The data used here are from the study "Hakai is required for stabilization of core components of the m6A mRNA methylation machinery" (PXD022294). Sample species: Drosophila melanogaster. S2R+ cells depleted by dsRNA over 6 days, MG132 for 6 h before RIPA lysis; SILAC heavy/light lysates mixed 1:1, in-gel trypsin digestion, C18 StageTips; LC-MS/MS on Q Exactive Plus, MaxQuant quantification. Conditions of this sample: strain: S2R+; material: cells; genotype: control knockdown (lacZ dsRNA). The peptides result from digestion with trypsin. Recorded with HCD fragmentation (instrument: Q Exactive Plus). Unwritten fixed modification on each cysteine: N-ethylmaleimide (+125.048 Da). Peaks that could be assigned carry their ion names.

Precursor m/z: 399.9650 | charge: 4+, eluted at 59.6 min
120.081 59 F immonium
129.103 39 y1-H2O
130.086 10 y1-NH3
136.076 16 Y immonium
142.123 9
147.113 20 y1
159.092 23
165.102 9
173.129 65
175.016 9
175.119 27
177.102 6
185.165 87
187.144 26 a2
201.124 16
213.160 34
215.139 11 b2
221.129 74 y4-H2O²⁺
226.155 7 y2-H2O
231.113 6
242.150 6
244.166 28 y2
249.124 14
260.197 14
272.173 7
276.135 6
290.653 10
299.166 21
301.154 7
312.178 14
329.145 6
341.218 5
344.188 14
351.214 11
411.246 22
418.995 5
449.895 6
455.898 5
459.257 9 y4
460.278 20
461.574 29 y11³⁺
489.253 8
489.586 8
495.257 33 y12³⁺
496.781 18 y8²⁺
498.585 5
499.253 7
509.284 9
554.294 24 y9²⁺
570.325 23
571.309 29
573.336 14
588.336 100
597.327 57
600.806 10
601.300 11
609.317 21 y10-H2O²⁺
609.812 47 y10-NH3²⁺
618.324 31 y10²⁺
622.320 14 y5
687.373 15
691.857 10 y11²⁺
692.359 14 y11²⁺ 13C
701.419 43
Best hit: LTFQDKNKYNTPK
Probability: 99%
PTMs: none; Elemental formula: C72H113N19O22; Calculated mass: 1595.8308 Da; Measured neutral mass: 1595.831 Da